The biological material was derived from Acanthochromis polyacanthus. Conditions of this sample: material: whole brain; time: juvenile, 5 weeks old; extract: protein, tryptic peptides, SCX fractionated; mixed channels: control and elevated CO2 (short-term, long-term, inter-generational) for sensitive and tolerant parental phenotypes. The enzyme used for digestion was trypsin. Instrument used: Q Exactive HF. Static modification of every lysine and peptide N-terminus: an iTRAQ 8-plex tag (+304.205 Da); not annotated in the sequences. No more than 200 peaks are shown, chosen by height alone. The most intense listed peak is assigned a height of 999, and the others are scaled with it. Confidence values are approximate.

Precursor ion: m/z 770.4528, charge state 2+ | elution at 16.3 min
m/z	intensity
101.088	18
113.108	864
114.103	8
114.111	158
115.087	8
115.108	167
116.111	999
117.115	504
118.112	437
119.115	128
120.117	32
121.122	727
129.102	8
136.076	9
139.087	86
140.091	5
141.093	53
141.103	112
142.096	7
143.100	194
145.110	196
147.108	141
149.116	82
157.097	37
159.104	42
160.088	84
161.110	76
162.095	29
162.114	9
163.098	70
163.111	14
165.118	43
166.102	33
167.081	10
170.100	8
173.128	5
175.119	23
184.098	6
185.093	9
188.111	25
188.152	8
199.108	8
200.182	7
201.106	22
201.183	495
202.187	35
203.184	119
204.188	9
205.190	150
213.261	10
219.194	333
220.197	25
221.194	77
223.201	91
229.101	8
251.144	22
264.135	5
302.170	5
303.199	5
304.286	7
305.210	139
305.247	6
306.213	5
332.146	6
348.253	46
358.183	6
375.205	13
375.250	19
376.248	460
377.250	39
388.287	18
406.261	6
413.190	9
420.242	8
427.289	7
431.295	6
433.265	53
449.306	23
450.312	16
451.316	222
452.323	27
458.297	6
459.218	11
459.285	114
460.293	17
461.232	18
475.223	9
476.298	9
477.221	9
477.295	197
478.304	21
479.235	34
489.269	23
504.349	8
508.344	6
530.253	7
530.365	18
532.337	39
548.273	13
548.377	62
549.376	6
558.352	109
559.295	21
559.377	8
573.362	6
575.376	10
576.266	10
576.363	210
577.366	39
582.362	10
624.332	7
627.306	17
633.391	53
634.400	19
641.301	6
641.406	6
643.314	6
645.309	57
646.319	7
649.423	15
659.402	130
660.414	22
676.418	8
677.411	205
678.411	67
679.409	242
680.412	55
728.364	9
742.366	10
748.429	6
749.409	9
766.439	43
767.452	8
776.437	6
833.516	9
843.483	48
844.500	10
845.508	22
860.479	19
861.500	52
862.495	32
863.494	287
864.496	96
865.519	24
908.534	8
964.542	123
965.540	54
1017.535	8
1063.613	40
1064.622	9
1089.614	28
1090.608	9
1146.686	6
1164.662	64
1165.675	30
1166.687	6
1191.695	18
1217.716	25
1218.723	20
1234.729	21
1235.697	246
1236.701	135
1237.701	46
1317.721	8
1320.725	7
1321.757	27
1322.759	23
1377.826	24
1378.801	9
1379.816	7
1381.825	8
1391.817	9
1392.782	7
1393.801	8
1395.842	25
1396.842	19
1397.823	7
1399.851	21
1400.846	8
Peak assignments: 113.108 reporter, 114.103 reporter, 114.111 reporter, 115.108 reporter, 116.111 reporter, 117.115 reporter, 118.112 reporter, 119.115 reporter, 120.117 reporter, 121.122 reporter, 157.097 int(PS-CO), 167.081 int(PS-H2O), 185.093 int(PS), 199.108 int(TP), 201.106 int(PM-CO), 229.101 int(PM), 302.170 int(TVT), 305.210 cleaved tag, 306.213 cleaved tag M+1, 348.253 a1, 375.205 y4-NH3++, 376.248 b1, 377.250 b1 M+1, 449.306 a2, 451.316 y1, 452.323 y1 M+1, 459.285 b2-H2O, 460.293 b2-H2O M+1, 477.295 b2, 548.377 a3, 549.376 a3 M+1, 558.352 b3-H2O, 576.363 b3, 577.366 b3 M+1, 582.362 y2, 659.402 b4-H2O, 677.411 b4, 678.411 b4 M+1, 679.409 y3, 680.412 y3 M+1, 748.429 y4-H2O, 749.409 y4-NH3, 766.439 y4, 843.483 b6-H2O, 861.500 b6, 863.494 y5, 864.496 y5 M+1, 964.542 y6, 965.540 y6 M+1, 1063.613 y7, 1064.622 y7 M+1, 1164.662 y8, 1165.675 y8 M+1, 1166.687 y8 M+2
Potential peptides:
* ATVTPSPMK (confidence 99%)
Modifications: only the fixed ones; Formula: C54[13C]14H118N16[15N]2O19S; Monoisotopic mass: 1538.8952 Da; Backbone bonds with an ion: 8 of 8; From protein: Nuclear casein kinase and cyclin-dependent kinase substrate 1a (A0A3Q1G2D3); Protein's organism: Acanthochromis polyacanthus; Neutral mass: 1538.891 Da; Order not fixed by the main ion series: none